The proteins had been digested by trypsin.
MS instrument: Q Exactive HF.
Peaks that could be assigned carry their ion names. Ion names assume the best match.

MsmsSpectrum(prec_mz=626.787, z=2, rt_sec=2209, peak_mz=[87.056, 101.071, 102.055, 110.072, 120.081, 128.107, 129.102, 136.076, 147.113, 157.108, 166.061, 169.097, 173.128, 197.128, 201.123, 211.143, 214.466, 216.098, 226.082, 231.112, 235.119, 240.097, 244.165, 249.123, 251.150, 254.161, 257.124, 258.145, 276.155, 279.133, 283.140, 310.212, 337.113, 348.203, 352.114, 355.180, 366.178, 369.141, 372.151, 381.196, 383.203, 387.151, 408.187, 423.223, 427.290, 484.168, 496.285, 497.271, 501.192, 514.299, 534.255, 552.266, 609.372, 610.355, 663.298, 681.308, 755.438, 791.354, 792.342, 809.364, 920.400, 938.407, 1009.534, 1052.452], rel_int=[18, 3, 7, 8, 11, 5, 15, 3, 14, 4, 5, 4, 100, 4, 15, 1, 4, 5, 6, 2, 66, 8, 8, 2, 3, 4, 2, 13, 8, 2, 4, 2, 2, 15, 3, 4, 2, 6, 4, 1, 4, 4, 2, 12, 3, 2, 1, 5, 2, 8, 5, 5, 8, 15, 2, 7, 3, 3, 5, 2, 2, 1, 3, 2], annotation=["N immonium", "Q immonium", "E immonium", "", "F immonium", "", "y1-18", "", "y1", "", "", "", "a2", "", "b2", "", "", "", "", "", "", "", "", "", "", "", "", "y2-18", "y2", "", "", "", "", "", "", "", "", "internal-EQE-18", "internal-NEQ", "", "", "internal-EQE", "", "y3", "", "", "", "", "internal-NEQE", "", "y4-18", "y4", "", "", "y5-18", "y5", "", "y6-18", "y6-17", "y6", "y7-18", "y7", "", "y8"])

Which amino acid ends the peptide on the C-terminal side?
Residue: lysine (K).

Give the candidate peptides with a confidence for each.
SLNEQEEFEK (prob. 0.99)